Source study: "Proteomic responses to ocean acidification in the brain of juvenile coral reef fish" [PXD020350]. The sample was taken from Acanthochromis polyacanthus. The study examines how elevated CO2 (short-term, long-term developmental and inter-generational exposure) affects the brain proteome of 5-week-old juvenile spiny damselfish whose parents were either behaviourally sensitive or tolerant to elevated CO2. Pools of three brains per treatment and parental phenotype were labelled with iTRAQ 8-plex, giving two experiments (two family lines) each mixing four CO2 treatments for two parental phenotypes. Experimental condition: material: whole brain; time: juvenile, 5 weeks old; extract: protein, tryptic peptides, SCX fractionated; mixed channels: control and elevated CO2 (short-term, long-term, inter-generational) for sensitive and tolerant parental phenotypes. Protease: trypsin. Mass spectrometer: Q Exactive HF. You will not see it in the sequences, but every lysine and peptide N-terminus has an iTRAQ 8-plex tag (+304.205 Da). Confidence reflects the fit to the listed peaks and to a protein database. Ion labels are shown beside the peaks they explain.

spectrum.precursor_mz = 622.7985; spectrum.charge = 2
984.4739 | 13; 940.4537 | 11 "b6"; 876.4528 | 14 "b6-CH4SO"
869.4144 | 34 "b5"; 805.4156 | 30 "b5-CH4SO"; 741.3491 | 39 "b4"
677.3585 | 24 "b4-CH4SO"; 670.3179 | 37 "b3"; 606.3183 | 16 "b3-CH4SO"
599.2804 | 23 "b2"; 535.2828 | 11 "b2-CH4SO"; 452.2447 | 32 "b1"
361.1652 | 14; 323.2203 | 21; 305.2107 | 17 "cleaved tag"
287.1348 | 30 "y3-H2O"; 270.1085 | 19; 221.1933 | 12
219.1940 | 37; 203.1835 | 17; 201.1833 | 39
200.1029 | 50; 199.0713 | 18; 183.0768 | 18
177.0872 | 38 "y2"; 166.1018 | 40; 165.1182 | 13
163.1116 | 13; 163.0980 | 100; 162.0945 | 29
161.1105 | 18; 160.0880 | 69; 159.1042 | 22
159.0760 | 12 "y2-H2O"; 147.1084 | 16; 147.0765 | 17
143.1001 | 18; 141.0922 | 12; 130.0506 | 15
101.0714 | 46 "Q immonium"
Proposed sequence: M[Oxidation]M[Oxidation]AAQAQSA (very strong, 99%)
Mods: oxidation on M1 and oxidation on M2; Chemical formula: C42[13C]7H85N14[15N]O18S2; Calculated monoisotopic mass: 1243.5844 Da; Mass error: -1.5 ppm; Share of listed intensity explained: 39%; Backbone bonds with an ion: 7 of 8; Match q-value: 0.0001; From protein: NADH dehydrogenase [ubiquinone] 1 beta subcomplex subunit 10 (A0A3Q1FQX8); Location: 163-171; Organism: Acanthochromis polyacanthus; Neutral mass: 1243.582 Da; Order not shown by the fragments: S8-A9